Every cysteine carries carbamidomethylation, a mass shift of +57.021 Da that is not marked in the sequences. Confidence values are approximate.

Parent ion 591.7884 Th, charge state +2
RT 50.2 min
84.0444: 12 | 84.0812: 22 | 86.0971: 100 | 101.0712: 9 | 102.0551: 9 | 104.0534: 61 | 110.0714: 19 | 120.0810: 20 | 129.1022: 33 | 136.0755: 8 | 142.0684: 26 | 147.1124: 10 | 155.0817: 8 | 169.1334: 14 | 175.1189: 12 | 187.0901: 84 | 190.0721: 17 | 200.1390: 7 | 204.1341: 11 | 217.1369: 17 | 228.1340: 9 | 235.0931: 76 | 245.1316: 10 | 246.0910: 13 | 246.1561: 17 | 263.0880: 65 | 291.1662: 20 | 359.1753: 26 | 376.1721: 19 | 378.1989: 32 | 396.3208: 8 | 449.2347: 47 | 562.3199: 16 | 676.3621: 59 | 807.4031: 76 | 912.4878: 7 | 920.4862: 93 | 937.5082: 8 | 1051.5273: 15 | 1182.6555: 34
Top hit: MMLMNIASSGK (prob. 99%)
PTMs: none
Elemental formula: C48H87N13O15S3
Monoisotopic mass: 1181.5607 Da
Mass error: +1.3 ppm
Cleavages seen: 10 of 10
From protein: Alpha-1,4 glucan phosphorylase (A0A3Q0KNL7)
Location: 796-806
Taxon: Schistosoma mansoni
Precursor neutral mass: 1181.562 Da
Annotated peaks:
mz,ion
84.0812,immonium K-NH3
86.0971,immonium L/I
104.0534,immonium M
129.1022,y1-H2O
147.1124,y1
200.1390,int NI-CO
204.1341,y2
217.1369,int ML-CO
228.1340,int NI
235.0931,a2
245.1316,int ML
246.0910,int MN
263.0880,b2
291.1662,y3
359.1753,int LMN
376.1721,b3
378.1989,y4
449.2347,y5
562.3199,y6
676.3621,y7
807.4031,y8
920.4862,y9
1051.5273,y10

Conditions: The origin of the sample is Schistosoma mansoni. Sample details: material: esophageal fragment; time: adult, 45 days after mouse infection. Proteins were proteolysed with trypsin.